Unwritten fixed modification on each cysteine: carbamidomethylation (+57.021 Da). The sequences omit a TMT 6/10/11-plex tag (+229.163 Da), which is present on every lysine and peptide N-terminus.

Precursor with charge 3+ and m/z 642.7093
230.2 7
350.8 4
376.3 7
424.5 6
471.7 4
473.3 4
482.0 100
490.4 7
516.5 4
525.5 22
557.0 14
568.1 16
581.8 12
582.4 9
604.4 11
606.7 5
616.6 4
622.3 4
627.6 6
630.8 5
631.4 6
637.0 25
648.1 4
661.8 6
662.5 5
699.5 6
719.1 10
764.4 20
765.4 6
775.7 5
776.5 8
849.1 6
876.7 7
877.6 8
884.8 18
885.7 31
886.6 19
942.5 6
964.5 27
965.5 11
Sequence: KLFDSICNNK
Chance of being right: 99%
PTMs: only the fixed ones
Calculated mass: 1925.1013 Da
Mass error: +2.5 ppm
Intensity explained: 59%
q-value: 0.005
Cleavage: one end was not made by the enzyme
Order taken from the database: K1-L2
Assignments:
376.3  y1 +K
490.4  y2 +N
604.4  y3 +N
764.4  y4 +C
877.6  y5 +I
964.5  y6 +S
350.8  b2(2+) +KL
424.5  b3(2+) +F
482.0  b4(2+) +D
525.5  b5(2+) +S
581.8  b6(2+) +I
719.1  b8(2+) +CN
473.3  y2-17
516.5  b5-18(2+)
637.0  precursor-18(3+)
765.4  y4 13C
965.5  y6 13C

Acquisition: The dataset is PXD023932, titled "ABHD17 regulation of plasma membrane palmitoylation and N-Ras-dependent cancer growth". organism=Homo sapiens. The sample: strain: OCI-AML3; material: cells. The peptides result from digestion with trypsin. Precursors were fragmented using CID. Fragment masses are of low resolution, good to about 0.5 m/z.